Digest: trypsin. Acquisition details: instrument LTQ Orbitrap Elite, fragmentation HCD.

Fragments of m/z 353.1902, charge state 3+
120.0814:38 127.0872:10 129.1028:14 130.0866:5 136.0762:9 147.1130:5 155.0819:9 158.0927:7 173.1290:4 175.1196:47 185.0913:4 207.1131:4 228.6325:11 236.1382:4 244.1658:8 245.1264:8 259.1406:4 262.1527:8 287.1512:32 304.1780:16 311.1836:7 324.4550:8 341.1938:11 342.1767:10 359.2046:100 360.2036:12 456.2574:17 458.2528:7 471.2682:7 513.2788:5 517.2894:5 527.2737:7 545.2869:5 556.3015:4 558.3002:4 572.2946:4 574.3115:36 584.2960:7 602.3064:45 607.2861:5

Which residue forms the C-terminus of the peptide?
Arginine, written R.

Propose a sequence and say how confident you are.
FRPGSGPPSR, confident, 99%

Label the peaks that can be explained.
175.1196: y1
262.1527: y2
359.2046: y3
456.2574: y4
228.6325: y4^2
513.2788: y5
304.1780: b2
458.2528: b4
545.2869: b5
602.3064: b6
158.0927: y1-NH3
245.1264: y2-NH3
341.1938: y3-H2O
342.1767: y3-NH3
287.1512: b2-NH3
527.2737: b5-H2O
584.2960: b6-H2O
517.2894: a5
574.3115: a6
127.0872: internal-PG-CO
155.0819: internal-PG
185.0913: internal-PS
311.1836: internal-RPG
120.0814: imm(F)

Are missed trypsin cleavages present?
No missed sites.